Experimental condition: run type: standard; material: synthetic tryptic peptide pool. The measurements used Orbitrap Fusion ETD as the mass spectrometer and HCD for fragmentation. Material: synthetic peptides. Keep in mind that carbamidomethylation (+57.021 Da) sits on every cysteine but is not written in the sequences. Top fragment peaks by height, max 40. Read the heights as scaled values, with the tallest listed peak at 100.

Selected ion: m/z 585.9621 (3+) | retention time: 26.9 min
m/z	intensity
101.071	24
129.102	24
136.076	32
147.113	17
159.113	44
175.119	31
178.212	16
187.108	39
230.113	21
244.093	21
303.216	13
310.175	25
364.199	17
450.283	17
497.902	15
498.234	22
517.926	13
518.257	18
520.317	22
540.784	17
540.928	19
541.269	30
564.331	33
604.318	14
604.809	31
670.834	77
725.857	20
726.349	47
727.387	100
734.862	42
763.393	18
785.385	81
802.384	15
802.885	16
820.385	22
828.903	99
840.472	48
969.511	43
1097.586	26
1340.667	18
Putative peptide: VSTQDQQEIYNFKR (0.99)
Mods: none
Measured neutral mass: 1754.864 Da
Order not fixed by the main ion series: D5-Q6
Identified fragments: 101.071 immonium Q | 136.076 immonium Y | 159.113 a2 | 175.119 y1 | 187.108 b2 | 230.113 internal TQ | 244.093 internal QD | 303.216 y2 | 364.199 y5++ | 450.283 y3 | 540.784 y8-NH3++ | 564.331 y4 | 604.318 y9-H2O++ | 604.809 y9-NH3++ | 670.834 y10++ | 725.857 y11-H2O++ | 726.349 y11-NH3++ | 727.387 y5 | 734.862 y11++ | 785.385 y12++ | 820.385 y13-NH3++ | 828.903 y13++ | 840.472 y6 | 969.511 y7 | 1097.586 y8 | 1340.667 y10